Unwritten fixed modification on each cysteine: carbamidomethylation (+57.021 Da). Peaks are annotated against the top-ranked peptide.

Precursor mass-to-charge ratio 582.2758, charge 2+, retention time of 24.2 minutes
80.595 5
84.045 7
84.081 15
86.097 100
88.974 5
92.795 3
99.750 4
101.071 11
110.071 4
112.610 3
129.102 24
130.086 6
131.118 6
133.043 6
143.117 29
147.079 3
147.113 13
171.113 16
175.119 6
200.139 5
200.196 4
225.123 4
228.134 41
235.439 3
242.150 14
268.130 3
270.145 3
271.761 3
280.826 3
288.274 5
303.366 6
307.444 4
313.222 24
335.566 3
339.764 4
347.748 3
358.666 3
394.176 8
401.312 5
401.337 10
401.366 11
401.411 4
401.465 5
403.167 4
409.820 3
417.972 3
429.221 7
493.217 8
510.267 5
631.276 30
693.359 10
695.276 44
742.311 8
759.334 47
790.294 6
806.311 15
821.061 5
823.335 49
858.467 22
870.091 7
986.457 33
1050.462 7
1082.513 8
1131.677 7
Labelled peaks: 175.12 -> y1 +R, 493.22 -> y4 +NM[Oxidation]G, 695.28 -> y6 +SD, 823.34 -> y7 +Q, 1050.46 -> y10 +GGI, 171.11 -> b2 +IG, 228.13 -> b3 +G, 429.22 -> y4-CH4SO, 631.28 -> y6-CH4SO, 759.33 -> y7-CH4SO, 806.31 -> y7-NH3, 403.17 -> y7-H2O++, 986.46 -> y10-CH4SO, 143.12 -> a2, 200.14 -> a3, 242.15 -> IQ internal, 84.05 -> imm(Q-NH3), 86.10 -> imm(L/I), 101.07 -> imm(Q)
Best hit: IGGIQSDNM[Oxidation]GR
Posterior probability: 0.99
Modified residues: oxidation on M9 | Calculated monoisotopic mass: 1162.5401 Da | Share of listed intensity explained: 61% | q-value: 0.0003 | Protein match: Arp2/3 complex 34 kDa subunit (G4VMP1) | Protein positions: 314-324 | Organism: Schistosoma mansoni | Order taken from the database: S6-D7, N8-G10

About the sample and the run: The sample under study is from Schistosoma mansoni. Protease: trypsin. Source instrument: Q Exactive HF.